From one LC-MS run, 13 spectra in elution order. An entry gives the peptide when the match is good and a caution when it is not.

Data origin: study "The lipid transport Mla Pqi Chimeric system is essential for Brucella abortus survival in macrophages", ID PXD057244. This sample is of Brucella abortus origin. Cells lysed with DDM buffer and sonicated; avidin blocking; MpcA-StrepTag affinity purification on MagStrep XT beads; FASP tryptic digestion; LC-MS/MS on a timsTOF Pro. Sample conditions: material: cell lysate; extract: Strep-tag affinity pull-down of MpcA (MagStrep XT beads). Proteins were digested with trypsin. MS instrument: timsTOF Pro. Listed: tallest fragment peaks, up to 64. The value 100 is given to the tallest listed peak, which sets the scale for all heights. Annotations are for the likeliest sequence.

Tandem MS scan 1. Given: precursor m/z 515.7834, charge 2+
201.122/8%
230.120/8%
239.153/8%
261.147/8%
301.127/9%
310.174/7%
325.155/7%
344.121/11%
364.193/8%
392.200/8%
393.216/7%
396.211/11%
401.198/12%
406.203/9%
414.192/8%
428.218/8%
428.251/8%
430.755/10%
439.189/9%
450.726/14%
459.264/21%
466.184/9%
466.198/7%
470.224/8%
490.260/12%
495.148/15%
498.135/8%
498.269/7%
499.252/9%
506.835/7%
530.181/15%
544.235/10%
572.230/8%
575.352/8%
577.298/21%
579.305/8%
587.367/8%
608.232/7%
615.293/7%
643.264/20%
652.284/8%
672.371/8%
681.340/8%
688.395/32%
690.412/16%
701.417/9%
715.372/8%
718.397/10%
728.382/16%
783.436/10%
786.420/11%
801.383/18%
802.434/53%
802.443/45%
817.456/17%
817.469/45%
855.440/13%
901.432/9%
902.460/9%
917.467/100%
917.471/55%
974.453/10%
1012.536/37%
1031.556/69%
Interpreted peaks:
688.395  y6
802.443  y7
917.467  y8
643.264  b6
393.216  y7-NH3(2+)
450.726  y8-NH3(2+)
325.155  b3-H2O
439.189  b4-H2O
201.122  a2
344.121  DNN internal
428.251  ADLK internal
Best candidate: LDNNADLKK (95%)
Modifications: none
Calculated mass: 1029.5455 Da
From protein: Isocitrate dehydrogenase [NADP] (BruAb1_1204, Q57CU2)
Protein's organism: Brucella abortus

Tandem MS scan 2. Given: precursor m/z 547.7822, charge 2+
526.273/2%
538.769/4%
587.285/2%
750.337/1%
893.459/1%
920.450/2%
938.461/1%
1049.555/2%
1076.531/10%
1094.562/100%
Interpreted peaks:
938.461  y8
587.285  b5
750.337  b6
920.450  b8
538.769  precursor-H2O(2+)
1094.562  precursor
Best candidate: RATEEYVAR (90%)
Modifications: none
Calculated mass: 1093.5516 Da
From protein: ATP synthase subunit b 2 (atpF2, Q2YMC4)
Protein's organism: Brucella abortus

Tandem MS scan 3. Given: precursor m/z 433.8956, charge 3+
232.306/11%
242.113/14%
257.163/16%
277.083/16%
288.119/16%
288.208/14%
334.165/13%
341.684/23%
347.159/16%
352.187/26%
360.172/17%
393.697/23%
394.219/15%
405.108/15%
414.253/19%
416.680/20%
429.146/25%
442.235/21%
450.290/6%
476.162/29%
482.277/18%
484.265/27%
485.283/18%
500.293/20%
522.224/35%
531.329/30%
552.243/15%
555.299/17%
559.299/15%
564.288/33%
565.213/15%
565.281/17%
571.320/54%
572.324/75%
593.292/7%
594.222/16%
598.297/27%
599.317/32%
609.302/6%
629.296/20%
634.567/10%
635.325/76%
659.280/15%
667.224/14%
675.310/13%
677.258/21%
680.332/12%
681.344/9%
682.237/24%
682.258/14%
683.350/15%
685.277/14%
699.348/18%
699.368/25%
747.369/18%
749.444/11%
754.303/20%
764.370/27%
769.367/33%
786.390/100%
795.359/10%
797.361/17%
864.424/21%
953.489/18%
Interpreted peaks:
484.265  y4
598.297  y5
699.348  y6
786.390  y7
393.697  y7(2+)
681.344  y6-H2O
769.367  y7-NH3
953.489  y9-NH3
Best candidate: LTDALSTNAHTR (90%)
Modifications: none
Calculated mass: 1298.6579 Da
From protein: Processing protease (BruAb1_0505, Q57EN8)
Protein's organism: Brucella abortus

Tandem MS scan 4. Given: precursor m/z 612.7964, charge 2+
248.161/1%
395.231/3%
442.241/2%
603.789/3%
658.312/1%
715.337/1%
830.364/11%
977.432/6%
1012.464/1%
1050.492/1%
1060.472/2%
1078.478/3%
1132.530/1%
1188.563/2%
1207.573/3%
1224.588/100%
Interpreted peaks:
248.161  y2
395.231  y3
442.241  b4
658.312  b6
715.337  b7
830.364  b8
977.432  b9
1078.478  b10
1060.472  b10-H2O
1050.492  a10
603.789  precursor-H2O(2+)
1224.588  precursor
Best candidate: GRLDESGDFTK (99%)
Modifications: none
Calculated mass: 1223.5782 Da
From protein: Histidine--tRNA ligase (hisS, Q579Q8)
Protein's organism: Brucella abortus

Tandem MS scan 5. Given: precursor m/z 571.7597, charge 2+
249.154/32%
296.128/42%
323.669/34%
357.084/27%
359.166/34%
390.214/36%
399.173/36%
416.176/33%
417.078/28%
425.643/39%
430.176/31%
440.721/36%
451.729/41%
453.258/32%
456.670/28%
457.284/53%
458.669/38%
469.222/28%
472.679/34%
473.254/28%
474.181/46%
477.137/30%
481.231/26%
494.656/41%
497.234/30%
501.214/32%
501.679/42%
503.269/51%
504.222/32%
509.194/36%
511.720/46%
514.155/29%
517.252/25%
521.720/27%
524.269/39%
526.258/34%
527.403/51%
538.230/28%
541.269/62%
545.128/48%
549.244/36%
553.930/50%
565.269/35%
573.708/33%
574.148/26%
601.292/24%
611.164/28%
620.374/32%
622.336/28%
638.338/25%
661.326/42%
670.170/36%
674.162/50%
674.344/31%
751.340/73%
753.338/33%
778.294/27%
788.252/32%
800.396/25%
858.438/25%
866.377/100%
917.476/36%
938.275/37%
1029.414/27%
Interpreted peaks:
751.340  y7
866.377  y8
1029.414  y9
Best candidate: LYDASGM(ox)VDR (90%)
Modifications: oxidation on M7
Calculated mass: 1141.5074 Da
From protein: Peptidase, M24 family (BruAb1_1520, Q57BY6)
Protein's organism: Brucella abortus

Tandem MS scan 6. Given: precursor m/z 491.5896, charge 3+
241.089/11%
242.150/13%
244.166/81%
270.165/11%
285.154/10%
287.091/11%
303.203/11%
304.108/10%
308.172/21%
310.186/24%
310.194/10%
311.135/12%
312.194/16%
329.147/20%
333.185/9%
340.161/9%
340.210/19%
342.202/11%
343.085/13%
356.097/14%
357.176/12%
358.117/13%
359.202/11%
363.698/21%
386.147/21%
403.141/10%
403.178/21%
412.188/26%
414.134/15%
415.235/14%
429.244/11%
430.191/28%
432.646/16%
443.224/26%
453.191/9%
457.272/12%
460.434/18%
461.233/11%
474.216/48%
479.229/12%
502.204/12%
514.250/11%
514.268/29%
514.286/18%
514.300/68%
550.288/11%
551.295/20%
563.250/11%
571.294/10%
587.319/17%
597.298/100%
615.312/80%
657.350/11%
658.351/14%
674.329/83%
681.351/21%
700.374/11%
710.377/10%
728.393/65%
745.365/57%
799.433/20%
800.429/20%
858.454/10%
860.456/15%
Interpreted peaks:
244.166  y2
457.272  y5
514.300  y6
674.329  y7
745.365  y8
858.454  y9
443.224  b5
514.268  b6
615.312  b7
728.393  b8
799.433  b9
597.298  b7-H2O
710.377  b8-H2O
587.319  a7
329.147  AEGA internal
Best candidate: GKAEGATLAC(cam)GGGVPK (99%)
Modifications: carbamidomethylation on C10
Calculated mass: 1471.7453 Da
From protein: Betaine aldehyde dehydrogenase (betB, Q57EI0)
Protein's organism: Brucella abortus

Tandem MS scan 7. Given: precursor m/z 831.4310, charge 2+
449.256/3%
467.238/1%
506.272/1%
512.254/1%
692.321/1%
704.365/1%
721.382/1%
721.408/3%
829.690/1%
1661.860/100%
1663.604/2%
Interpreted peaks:
721.408  y7
449.256  y4-NH3
704.365  y7-NH3
1661.860  precursor
Best candidate: SASEALRPEPGTPPPR (60%); none of these (40%)

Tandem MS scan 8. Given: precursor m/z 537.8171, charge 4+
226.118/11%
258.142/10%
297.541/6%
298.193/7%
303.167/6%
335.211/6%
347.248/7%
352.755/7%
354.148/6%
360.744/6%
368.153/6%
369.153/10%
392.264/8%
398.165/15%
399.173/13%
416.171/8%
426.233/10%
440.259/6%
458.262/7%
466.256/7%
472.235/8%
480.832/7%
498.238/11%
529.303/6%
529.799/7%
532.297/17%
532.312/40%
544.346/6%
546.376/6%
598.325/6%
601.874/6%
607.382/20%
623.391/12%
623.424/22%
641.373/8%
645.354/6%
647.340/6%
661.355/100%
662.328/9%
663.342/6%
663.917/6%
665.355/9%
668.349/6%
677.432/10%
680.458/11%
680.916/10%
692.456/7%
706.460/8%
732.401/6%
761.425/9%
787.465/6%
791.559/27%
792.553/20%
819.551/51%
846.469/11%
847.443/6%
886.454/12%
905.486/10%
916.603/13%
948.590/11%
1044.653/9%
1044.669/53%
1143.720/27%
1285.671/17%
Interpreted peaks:
532.312  y5
661.355  y6
847.443  y8
665.355  y14(2+)
623.424  b6
360.744  b7(2+)
819.551  b8
916.603  b9
1044.653  b11
1143.720  b12
458.262  y4-NH3
258.142  y5-NH3(2+)
886.454  y9-H2O
226.118  PAG internal
426.233  PAGVT internal
Best candidate: IGKKPVPVPAGVTGSVEGQTVK (90%)
Modifications: none
Calculated mass: 2147.2314 Da
From protein: Large ribosomal subunit protein uL6 (rplF, Q57CS3)
Protein's organism: Brucella abortus

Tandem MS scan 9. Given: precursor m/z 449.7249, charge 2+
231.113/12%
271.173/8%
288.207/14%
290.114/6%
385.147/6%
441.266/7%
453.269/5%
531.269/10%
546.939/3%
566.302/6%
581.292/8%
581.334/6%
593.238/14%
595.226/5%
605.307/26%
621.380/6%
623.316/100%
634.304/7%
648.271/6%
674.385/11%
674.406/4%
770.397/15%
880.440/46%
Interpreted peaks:
288.207  y2
566.302  y4
623.316  y5
770.397  y6
271.173  y2-NH3
605.307  y5-H2O
593.238  b5-H2O
Best candidate: QFGDYLR (99%)
Modifications: none
Calculated mass: 897.4345 Da
From protein: Peptide peptide ABC transporter, periplasmic peptide-binding protein (BruAb2_0446, Q578R4)
Protein's organism: Brucella abortus

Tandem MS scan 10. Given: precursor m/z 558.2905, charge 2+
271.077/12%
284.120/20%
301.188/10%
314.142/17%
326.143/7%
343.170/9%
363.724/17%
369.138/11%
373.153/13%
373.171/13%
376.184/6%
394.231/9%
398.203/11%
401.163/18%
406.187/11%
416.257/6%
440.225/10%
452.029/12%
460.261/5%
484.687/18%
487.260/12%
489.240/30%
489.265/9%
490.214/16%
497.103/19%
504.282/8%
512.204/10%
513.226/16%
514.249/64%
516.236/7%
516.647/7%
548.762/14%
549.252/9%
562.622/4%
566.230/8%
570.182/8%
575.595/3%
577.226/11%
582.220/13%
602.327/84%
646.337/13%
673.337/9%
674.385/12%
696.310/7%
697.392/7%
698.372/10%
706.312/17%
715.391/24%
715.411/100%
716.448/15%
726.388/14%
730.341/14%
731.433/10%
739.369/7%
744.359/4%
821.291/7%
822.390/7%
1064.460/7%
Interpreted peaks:
489.240  y4
602.327  y5
715.411  y6
401.163  b4
514.249  b5
343.170  y3-NH3
697.392  y6-H2O
698.372  y6-NH3
373.171  a4
Best candidate: DGDILIEANR (90%)
Modifications: none
Calculated mass: 1114.5619 Da
From protein: Peptidyl-tRNA hydrolase domain protein (BruAb1_2063, Q57AH0)
Protein's organism: Brucella abortus

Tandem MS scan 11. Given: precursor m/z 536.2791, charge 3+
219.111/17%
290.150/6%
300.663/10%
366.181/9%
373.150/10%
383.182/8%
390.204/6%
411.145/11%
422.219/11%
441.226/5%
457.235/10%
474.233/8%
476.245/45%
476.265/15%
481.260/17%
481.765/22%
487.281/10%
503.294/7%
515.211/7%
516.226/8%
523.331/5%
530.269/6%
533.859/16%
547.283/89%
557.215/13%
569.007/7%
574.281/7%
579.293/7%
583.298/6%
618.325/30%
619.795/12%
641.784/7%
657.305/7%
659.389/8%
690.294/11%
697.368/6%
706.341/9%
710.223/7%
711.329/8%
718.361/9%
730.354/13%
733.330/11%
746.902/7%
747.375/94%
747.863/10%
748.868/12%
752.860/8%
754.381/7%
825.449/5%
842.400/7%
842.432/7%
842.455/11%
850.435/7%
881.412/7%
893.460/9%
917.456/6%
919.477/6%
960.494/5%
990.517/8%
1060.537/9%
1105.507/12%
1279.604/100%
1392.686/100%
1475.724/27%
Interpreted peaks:
290.150  y2
476.245  y4
547.283  y5
618.325  y6
1279.604  y11
1392.686  y12
747.375  y13(2+)
842.432  b7
1060.537  b9
300.663  y6-H2O(2+)
574.281  y10-NH3(2+)
1475.724  y13-H2O
530.269  precursor-H2O(3+)
219.111  FA internal
Best candidate: LTIDRQDFAASVDR (99%)
Modifications: none
Calculated mass: 1605.8111 Da
From protein: Beta sliding clamp (dnaN, Q57G09)
Protein's organism: Brucella abortus

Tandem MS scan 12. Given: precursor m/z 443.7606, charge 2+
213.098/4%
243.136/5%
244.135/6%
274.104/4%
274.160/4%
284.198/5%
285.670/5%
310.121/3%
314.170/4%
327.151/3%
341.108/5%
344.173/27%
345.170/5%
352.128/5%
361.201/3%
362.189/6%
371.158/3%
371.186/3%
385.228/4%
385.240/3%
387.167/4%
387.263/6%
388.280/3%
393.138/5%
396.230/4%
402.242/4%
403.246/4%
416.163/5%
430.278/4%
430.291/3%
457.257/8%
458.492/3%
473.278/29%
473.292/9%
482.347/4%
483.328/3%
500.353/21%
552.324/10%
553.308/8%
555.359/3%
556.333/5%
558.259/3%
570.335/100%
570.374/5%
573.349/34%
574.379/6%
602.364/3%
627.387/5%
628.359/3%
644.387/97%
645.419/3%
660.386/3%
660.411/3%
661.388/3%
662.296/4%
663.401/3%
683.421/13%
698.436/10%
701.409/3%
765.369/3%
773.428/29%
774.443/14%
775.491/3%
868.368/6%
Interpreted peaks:
361.201  y2
573.349  y4
644.387  y5
773.428  y6
243.136  b2
314.170  b3
344.173  y2-NH3
457.257  y3-NH3
284.198  AVI internal
Best candidate: LEAVIWR (90%)
Modifications: none
Calculated mass: 885.5072 Da
From protein: Exodeoxyribonuclease 7 large subunit (xseA, Q578P4)
Protein's organism: Brucella abortus
Probable second peptide in the scan: GFLPAINR, 2+, precursor 444.26. Ions: y3 402.242, y4 473.278, y5 570.335, y6 683.421

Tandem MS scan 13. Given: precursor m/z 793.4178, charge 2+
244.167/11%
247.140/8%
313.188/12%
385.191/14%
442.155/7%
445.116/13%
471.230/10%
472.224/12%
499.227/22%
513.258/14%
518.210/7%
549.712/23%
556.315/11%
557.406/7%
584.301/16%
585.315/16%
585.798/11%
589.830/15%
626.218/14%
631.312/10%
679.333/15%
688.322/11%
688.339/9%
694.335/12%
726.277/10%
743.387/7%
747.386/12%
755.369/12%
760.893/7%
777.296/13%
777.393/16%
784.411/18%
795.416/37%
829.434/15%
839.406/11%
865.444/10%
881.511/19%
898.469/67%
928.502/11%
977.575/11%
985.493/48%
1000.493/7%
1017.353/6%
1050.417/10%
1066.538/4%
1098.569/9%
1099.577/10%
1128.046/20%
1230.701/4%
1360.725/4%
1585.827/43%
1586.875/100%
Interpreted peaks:
631.312  y5
688.322  y6
898.469  y8
985.493  y9
1098.569  y10
1360.725  y12
471.230  b4-NH3
584.301  b5-NH3
784.411  precursor-H2O(2+)
1585.827  precursor
1099.577  y10 M+1
Best candidate: QPVYLSPLGPETER (90%)
Modifications: none
Calculated mass: 1584.8148 Da
From protein: ATPase, AFG1 family (BruAb1_1905, Q57AW9)
Protein's organism: Brucella abortus